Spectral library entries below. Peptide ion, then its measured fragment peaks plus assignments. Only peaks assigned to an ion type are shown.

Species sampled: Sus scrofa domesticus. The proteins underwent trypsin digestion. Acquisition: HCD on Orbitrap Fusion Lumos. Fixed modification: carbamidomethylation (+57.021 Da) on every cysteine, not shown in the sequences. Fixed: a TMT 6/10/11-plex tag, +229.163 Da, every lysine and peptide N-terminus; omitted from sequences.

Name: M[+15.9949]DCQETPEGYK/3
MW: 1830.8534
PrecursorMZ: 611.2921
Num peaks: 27
136.076 114 imm(Y)
199.107 372 TP internal
227.102 231 PE internal
230.170 909 cleaved tag
284.124 117 PEG internal
376.276 749 y1
377.206 153 b1
411.732 59 y5^2
428.234 422 b2-CH4SO
492.232 346 b2
539.339 260 y2
579.339 325 y3-NH3
588.265 251 b3-CH4SO
596.360 999 y3
605.291 156 precursor-H2O^3
624.269 110 a3
652.263 271 b3
707.392 174 y4-H2O
716.323 377 b4-CH4SO
725.402 561 y4
752.326 77 a4
780.320 225 b4
822.455 617 y5
845.365 393 b5-CH4SO
881.369 65 a5
909.363 131 b5
946.413 88 b6-CH4SO
Conf.: 0.99